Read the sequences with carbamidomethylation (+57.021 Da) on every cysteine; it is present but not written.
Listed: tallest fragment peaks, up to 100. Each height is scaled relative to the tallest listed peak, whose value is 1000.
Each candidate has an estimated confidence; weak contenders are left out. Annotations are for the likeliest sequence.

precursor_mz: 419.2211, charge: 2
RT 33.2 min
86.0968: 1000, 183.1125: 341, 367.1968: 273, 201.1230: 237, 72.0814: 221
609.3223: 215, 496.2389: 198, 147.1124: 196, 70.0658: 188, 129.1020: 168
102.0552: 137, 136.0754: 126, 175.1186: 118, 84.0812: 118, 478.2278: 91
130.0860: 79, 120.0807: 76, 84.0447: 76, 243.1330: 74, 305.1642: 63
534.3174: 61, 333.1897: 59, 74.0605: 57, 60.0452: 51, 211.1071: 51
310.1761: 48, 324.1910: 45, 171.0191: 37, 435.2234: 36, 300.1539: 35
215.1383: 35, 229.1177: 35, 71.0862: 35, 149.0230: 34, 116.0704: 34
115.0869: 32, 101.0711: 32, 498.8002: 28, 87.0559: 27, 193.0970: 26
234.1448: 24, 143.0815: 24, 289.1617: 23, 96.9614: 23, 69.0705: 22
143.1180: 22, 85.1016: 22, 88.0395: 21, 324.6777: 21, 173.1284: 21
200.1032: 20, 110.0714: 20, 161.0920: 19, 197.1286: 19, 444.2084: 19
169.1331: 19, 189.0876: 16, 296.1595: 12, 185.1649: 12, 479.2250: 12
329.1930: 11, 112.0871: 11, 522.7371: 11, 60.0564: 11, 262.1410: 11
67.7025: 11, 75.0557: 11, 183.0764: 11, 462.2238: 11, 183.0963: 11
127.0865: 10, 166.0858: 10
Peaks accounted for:
147.1124 → y(1)
310.1761 → y(2)
367.1968 → y(3)
496.2389 → y(4)
609.3223 → y(5)
305.1642 → y(5) 2+
229.1177 → b(2)
129.1020 → y(1)-H2O
130.0860 → y(1)-NH3
478.2278 → y(4)-H2O
296.1595 → y(5)-H2O 2+
211.1071 → b(2)-H2O
324.1910 → b(3)-H2O
102.0552 → a(1)
201.1230 → a(2)
215.1383 → LE-CO internal
243.1330 → LE internal
300.1539 → LEG internal
72.0814 → immonium V
84.0447 → immonium E-H2O
84.0812 → immonium K-NH3
86.0968 → immonium L/I
136.0754 → immonium Y
Assignment: EVLEGYK - 0.98
Mods: none | Molecular formula: C38H60N8O13 | Calculated monoisotopic mass: 836.4280 Da | Precursor mass error: -0.4 ppm | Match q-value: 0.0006 | Observed mass: 836.428 Da | Residues the ladder does not order: E1-V2

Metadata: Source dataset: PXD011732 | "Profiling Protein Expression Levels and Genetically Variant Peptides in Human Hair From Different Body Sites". Taxon: Homo sapiens. Proteolysis: trypsin. Run on Q Exactive, fragmented with HCD.